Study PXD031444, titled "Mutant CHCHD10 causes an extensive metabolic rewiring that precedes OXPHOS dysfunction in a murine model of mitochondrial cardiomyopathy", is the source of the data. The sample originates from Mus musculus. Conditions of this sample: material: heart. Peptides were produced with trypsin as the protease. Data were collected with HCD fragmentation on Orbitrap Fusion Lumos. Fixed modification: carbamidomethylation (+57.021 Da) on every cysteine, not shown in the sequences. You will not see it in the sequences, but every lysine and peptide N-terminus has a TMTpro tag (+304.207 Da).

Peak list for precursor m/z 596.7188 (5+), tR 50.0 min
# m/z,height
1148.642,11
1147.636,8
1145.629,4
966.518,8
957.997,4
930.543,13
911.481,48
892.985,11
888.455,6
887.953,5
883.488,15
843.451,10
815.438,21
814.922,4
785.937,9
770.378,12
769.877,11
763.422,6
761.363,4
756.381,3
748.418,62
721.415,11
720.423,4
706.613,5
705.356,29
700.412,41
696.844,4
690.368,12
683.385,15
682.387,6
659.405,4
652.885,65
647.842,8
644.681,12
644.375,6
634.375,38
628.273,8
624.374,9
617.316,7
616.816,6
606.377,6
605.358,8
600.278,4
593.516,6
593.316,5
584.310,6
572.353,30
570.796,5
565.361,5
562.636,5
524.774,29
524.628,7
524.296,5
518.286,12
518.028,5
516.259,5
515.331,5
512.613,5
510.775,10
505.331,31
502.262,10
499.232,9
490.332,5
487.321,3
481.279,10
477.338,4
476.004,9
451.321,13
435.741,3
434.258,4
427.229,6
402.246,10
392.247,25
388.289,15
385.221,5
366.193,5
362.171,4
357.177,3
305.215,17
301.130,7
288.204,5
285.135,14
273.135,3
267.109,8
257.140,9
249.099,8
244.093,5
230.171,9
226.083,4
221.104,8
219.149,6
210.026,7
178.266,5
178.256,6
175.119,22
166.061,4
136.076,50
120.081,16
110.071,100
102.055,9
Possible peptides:
1) SLENYHFVDEHGKDQGINIR, 99%
Elemental formula: C119[13C]14H205N33[15N]4O40; Intensity explained: 79%; Bond coverage: 19 of 19; Protein match: Clathrin interactor 1 (Clint1, Q99KN9); Position in protein: 118-137; Taxon: Mus musculus; Neutral mass: 2978.558 Da
Fragment annotation: 175.119 (y1), 288.204 (y2), 402.246 (y3), 515.331 (y4), 572.353 (y5), 700.412 (y6), 815.438 (y7), 624.374 (y8^2+), 652.885 (y9^2+), 721.415 (y10^2+), 481.279 (y10^3+), 785.937 (y11^2+), 524.296 (y11^3+), 843.451 (y12^2+), 562.636 (y12^3+), 892.985 (y13^2+), 966.518 (y14^2+), 644.681 (y14^3+), 690.368 (y15^3+), 392.247 (b1), 505.331 (b2), 634.375 (b3), 748.418 (b4), 911.481 (b5), 524.774 (b6^2+), 647.842 (b8^2+), 705.356 (b9^2+), 769.877 (b10^2+), 385.221 (y3-NH3), 683.385 (y6-NH3), 644.375 (y9-NH3^2+), 957.997 (y14-NH3^2+), 487.321 (b2-H2O), 516.259 (b6-NH3^2+), 696.844 (b9-NH3^2+), 761.363 (b10-NH3^2+), 477.338 (a2), 606.377 (a3), 720.423 (a4), 883.488 (a5), 593.316 (prec-NH3^5+), 226.083 (EN-H2O internal), 244.093 (EN internal), 249.099 (EH-H2O internal), 257.140 (HF-CO internal), 267.109 (EH internal), 273.135 (YH-CO internal), 285.135 (HF internal), 301.130 (YH internal), 357.177 (LEN internal), 362.171 (FVD internal), 490.332 (GK internal), 499.232 (HFVD internal), 605.358 (GKD internal), 102.055 (imm(E)), 110.071 (imm(H)), 120.081 (imm(F)), 136.076 (imm(Y)), 305.215 (intact tag), 524.628 (y11^3+ 13C), 593.516 (prec-NH3^5+ 13C), 770.378 (b10^2+ 13C)